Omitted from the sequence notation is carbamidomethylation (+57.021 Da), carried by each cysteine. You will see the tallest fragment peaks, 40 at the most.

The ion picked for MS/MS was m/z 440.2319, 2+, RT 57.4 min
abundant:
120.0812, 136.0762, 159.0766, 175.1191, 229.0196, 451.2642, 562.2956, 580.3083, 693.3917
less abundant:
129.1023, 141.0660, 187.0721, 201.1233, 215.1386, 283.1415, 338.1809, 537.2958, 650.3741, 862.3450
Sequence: DALELYR
Conf.: very strong
Competing matches: -
Formula: C39H62N10O13
Precursor mass error: -0.6 ppm
Intensity explained: 66%
Bonds covered: 5 of 6
Observed mass: 878.449 Da
Peaks accounted for: y(1) 175.12; y(2) 338.18; y(3) 451.26; y(4) 580.31; y(5) 693.39; b(2) 187.07; y(4)-H2O 562.30; a(2) 159.08; immonium Y 136.08

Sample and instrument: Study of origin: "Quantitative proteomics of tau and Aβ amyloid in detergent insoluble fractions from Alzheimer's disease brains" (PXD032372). Organism of origin: Homo sapiens. Recorded for this sample: material: frontal cortex; clinical group: Alzheimer's disease. Enzyme: trypsin. Note that the data were acquired on Orbitrap Eclipse with HCD fragmentation.